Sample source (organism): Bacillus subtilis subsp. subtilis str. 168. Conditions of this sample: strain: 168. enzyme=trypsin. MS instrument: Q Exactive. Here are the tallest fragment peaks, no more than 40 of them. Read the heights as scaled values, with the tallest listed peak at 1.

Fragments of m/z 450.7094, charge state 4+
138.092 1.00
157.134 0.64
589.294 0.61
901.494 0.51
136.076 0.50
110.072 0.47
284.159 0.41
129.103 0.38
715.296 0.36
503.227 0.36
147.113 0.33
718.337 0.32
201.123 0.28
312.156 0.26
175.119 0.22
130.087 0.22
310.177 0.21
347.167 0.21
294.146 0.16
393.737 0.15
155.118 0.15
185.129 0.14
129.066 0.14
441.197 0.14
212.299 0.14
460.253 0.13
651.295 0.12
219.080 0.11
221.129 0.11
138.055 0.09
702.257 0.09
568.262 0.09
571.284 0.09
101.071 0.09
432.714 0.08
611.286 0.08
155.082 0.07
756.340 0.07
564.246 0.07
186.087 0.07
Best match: AM[+15.9949]VNAVAGANEGDHHYK - good
Calculated mass: 1798.8057 Da | Error: +1.6 ppm | Bonds covered: 6 of 16 | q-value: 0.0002 | From protein: Proline--tRNA ligase (proS, O31755) | Residues: 352-368 | Observed mass: 1798.808 Da
Interpreted peaks: [(136.076, "imm(Y)"), (110.072, "imm(H)"), (129.103, "y_1-H2O"), (503.227, "b_5"), (147.113, "y_1"), (130.087, "y_1-NH3"), (310.177, "y_2"), (219.080, "b_2"), (155.082, "b_2-CH4SO"), (756.340, "y_6"), (564.246, "y_10^2+")]